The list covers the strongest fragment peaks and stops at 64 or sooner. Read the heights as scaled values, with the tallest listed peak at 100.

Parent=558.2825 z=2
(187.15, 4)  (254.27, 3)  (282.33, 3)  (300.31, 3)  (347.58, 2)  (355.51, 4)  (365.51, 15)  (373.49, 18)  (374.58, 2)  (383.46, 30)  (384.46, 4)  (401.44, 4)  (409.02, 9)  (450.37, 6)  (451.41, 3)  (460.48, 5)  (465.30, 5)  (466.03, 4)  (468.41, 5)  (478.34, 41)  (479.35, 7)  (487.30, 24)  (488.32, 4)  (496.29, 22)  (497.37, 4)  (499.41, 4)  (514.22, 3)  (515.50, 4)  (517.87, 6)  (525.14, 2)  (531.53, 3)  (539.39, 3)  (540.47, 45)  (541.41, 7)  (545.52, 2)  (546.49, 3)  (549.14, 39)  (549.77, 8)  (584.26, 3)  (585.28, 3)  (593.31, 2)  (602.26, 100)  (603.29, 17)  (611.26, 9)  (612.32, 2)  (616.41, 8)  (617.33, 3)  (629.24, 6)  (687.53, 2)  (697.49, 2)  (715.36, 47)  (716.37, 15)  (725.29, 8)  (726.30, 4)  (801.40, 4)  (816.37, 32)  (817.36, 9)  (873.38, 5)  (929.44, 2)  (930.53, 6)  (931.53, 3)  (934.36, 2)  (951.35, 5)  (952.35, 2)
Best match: EGLTLDNPEK (almost certain, 99%)
Modified residues: none; Formula: C47H78N12O19; Intensity explained: 55%; Bond coverage: 5 of 9; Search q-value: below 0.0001; Source protein: Heat shock protein 83 (BEMITA_LOCUS7799, A0A7S5HG21); Location: 597-606; Order not fixed by the main ion series: E1-G2, N7-K10
Interpreted peaks:
(187.15, 4)(b2)  (254.27, 3)(none)  (282.33, 3)(none)  (300.31, 3)(none)  (347.58, 2)(none)  (355.51, 4)(none)  (365.51, 15)(none)  (373.49, 18)(none)  (374.58, 2)(none)  (383.46, 30)(none)  (384.46, 4)(none)  (401.44, 4)(none)  (409.02, 9)(y7++)  (450.37, 6)(none)  (451.41, 3)(none)  (460.48, 5)(none)  (465.30, 5)(none)  (466.03, 4)(none)  (468.41, 5)(none)  (478.34, 41)(none)  (479.35, 7)(none)  (487.30, 24)(y4)  (488.32, 4)(y4 13C)  (496.29, 22)(b5-H2O)  (497.37, 4)(b5-H2O 13C)  (499.41, 4)(none)  (514.22, 3)(b5)  (515.50, 4)(none)  (517.87, 6)(none)  (525.14, 2)(none)  (531.53, 3)(none)  (539.39, 3)(none)  (540.47, 45)(none)  (541.41, 7)(none)  (545.52, 2)(none)  (546.49, 3)(none)  (549.14, 39)(precursor-H2O++)  (549.77, 8)(none)  (584.26, 3)(y5-H2O)  (585.28, 3)(y5-NH3)  (593.31, 2)(none)  (602.26, 100)(y5)  (603.29, 17)(y5 13C)  (611.26, 9)(b6-H2O)  (612.32, 2)(b6-H2O 13C)  (616.41, 8)(none)  (617.33, 3)(none)  (629.24, 6)(b6)  (687.53, 2)(none)  (697.49, 2)(none)  (715.36, 47)(y6)  (716.37, 15)(y6 13C)  (725.29, 8)(b7-H2O)  (726.30, 4)(none)  (801.40, 4)(none)  (816.37, 32)(y7)  (817.36, 9)(y7 13C)  (873.38, 5)(none)  (929.44, 2)(y8)  (930.53, 6)(none)  (931.53, 3)(none)  (934.36, 2)(none)  (951.35, 5)(b9-H2O)  (952.35, 2)(none)

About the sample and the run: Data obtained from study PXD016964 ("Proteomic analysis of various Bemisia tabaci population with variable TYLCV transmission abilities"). The biological material was derived from Bemisia tabaci. Sample details: material: whole adult insects; medium: cotton seedlings. The proteins had been digested by trypsin. Source instrument: LTQ Orbitrap Velos. The fragment scans are low resolution (about ±0.5 m/z).